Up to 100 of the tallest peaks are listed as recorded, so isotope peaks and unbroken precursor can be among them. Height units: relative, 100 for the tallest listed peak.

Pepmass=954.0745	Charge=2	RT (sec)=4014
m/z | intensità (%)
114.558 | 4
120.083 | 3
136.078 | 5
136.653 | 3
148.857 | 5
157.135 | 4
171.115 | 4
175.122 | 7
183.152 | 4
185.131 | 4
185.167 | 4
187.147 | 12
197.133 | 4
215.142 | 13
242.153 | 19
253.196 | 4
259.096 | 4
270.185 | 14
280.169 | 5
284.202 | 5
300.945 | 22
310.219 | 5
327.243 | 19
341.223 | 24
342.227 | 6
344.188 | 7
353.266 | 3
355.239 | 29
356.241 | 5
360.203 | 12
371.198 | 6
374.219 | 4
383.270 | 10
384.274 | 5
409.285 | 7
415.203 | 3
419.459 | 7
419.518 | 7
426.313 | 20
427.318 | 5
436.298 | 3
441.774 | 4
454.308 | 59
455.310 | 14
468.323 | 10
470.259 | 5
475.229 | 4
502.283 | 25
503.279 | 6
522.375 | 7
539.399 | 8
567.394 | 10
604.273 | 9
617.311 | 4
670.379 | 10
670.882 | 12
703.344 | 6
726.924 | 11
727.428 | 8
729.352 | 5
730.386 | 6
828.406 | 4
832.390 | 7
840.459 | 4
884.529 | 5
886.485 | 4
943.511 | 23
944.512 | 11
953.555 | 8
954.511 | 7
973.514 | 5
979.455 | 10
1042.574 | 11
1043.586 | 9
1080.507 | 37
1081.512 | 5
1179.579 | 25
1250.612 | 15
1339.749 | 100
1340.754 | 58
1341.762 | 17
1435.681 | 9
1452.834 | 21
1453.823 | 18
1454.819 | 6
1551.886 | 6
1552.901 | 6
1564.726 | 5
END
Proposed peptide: AIGLVLPSLQGKLDGAAQR (99%)
Theoretical neutral mass: 1906.1000 Da
Precursor error: +18.1 ppm
Explained intensity: 26%
Bond coverage: 10 of 18
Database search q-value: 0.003
Organism: Carnobacterium divergens
Residues the ladder does not order: A1-I2, P7-K12, G15-A16, A17-Q18
Fragment annotation: y(1) 175.12 | y(3) 374.22 | y(5) 502.28 | y(6) 617.31 | y(7) 730.39 | y(13)++ 670.88 | b(2) 185.13 | b(3) 242.15 | b(4) 355.24 | b(5) 454.31 | b(6) 567.39 | b(5)-H2O 436.30 | a(2) 157.14 | a(4) 327.24 | a(5) 426.31 | a(6) 539.40 | b(4) iso1 356.24 | a(5) iso1 427.32 | b(5) iso1 455.31

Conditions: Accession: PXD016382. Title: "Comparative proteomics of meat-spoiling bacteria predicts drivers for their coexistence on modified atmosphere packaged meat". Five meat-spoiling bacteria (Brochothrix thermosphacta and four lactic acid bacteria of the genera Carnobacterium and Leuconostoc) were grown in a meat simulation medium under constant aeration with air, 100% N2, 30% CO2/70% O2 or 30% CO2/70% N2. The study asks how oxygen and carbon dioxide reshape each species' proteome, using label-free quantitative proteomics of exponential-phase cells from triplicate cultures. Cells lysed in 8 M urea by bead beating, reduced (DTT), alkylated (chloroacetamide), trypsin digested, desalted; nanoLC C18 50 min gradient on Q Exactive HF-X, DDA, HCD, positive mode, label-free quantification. Sample details: material: bacterial cells; medium: meat simulation medium; time: exponential growth phase. Digest: trypsin. MS2 spectra: HCD, acquired on Q Exactive HF-X.